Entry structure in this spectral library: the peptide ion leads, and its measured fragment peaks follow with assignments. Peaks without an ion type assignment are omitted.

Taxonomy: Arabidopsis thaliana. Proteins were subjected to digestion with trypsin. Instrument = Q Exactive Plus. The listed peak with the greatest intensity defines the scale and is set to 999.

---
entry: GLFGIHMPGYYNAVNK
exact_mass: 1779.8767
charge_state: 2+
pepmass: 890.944
data:
  - [110.0705, 261, "immonium H"]
  - [120.0797, 559, "immonium F"]
  - [129.1020, 602, "y1-H2O"]
  - [130.0859, 160, "y1-NH3"]
  - [136.0749, 578, "immonium Y"]
  - [143.1171, 191, "a2"]
  - [147.1114, 303, "y1"]
  - [171.1108, 125, "b2"]
  - [243.1420, 68, "y2-H2O"]
  - [244.1272, 245, "y2-NH3"]
  - [261.1531, 836, "y2"]
  - [269.1042, 233, "internal-HM"]
  - [308.1680, 95, "internal-GIH"]
  - [318.1806, 70, "b3"]
  - [347.2033, 90, "a4"]
  - [360.2188, 170, "y3"]
  - [375.1975, 358, "b4"]
  - [431.2562, 123, "y4"]
  - [439.2073, 66, "internal-GIHM"]
  - [460.2894, 182, "a5"]
  - [488.2828, 75, "b5"]
  - [545.3040, 98, "y5"]
  - [597.3471, 145, "a6"]
  - [625.3404, 448, "b6"]
  - [708.3675, 82, "y6"]
  - [738.3607, 67, "b7-H2O"]
  - [756.3851, 633, "b7"]
  - [1008.4758, 108, "y9-NH3"]
  - [1025.4952, 999, "y9"]
  - [1073.5026, 147, "b10"]
  - [1156.5272, 264, "y10"]
  - [1236.5798, 94, "b11"]
  - [1293.6193, 239, "y11"]
  - [1350.6384, 75, "b12"]
  - [1421.6593, 136, "b13"]
  - [1520.7205, 109, "b14"]
Estimated confidence: almost certain

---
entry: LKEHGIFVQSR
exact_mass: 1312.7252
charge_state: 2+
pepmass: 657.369
data:
  - [102.0554, 61, "immonium E"]
  - [110.0719, 265, "immonium H"]
  - [120.0813, 124, "immonium F"]
  - [158.0917, 55, "y1-NH3"]
  - [167.0917, 82, "internal-HG-CO"]
  - [175.1190, 353, "y1"]
  - [195.0870, 314, "internal-HG"]
  - [228.1347, 53, "internal-VQ"]
  - [240.1323, 116, "internal-KE-H2O"]
  - [242.1853, 237, "b2"]
  - [249.0969, 107, "internal-EH-H2O"]
  - [258.1461, 68, "internal-KE"]
  - [262.1500, 59, "y2"]
  - [267.1105, 202, "internal-EH"]
  - [324.1273, 50, "internal-EHG"]
  - [353.2156, 87, "b3-H2O"]
  - [371.2314, 195, "b3"]
  - [390.2057, 119, "y3"]
  - [472.2543, 419, "y8(2+)"]
  - [489.2806, 96, "y4"]
  - [508.2859, 150, "b4"]
  - [527.7745, 128, "y9-H2O(2+)"]
  - [536.7775, 157, "y9(2+)"]
  - [565.3085, 70, "b5"]
  - [600.8308, 193, "y10(2+)"]
  - [636.3411, 432, "y5"]
  - [648.3621, 92, "p-H2O(2+)"]
  - [648.8621, 114, "p-NH3(2+)"]
  - [678.3954, 93, "b6"]
  - [749.4324, 175, "y6"]
  - [806.4530, 999, "y7"]
  - [943.5106, 475, "y8"]
  - [1072.5627, 441, "y9"]
Estimated confidence: almost certain

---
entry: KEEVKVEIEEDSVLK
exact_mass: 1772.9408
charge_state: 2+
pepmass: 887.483
data:
  - [129.1026, 999, "y1-H2O"]
  - [130.0863, 180, "y1-NH3"]
  - [147.1121, 493, "y1"]
  - [240.1327, 305, "b2-H2O"]
  - [242.1856, 125, "y2-H2O"]
  - [258.1462, 243, "b2"]
  - [260.1961, 848, "y2"]
  - [358.1604, 113, "internal-EEV"]
  - [359.2628, 114, "y3"]
  - [369.1781, 121, "b3-H2O"]
  - [387.1838, 331, "b3"]
  - [446.2946, 529, "y4"]
  - [458.2642, 202, "a4"]
  - [468.2422, 138, "b4-H2O"]
  - [486.2569, 625, "b4"]
  - [561.3284, 143, "y5"]
  - [614.3486, 532, "b5"]
  - [690.3681, 170, "y6"]
  - [695.4084, 231, "b6-H2O"]
  - [699.3489, 146, "b12-H2O(2+)"]
  - [708.3493, 165, "b12(2+)"]
  - [713.4207, 443, "b6"]
  - [749.9014, 136, "y13-H2O(2+)"]
  - [757.8904, 159, "b13(2+)"]
  - [758.9016, 165, "y13(2+)"]
  - [814.4241, 193, "b14(2+)"]
  - [819.4056, 285, "y7"]
  - [823.4276, 277, "y14(2+)"]
  - [842.4655, 220, "b7"]
  - [878.4726, 192, "p-H2O(2+)"]
  - [878.9589, 327, "p-NH3(2+)"]
  - [932.5037, 299, "y8"]
  - [955.5615, 206, "b8"]
  - [1061.5293, 657, "y9"]
  - [1084.6021, 106, "b9"]
  - [1160.6144, 777, "y10"]
  - [1288.6934, 476, "y11"]
  - [1328.6631, 202, "b11"]
  - [1387.7611, 189, "y12"]
  - [1514.7791, 211, "b13"]
  - [1516.7916, 124, "y13"]
  - [1627.8328, 96, "b14"]
Estimated confidence: almost certain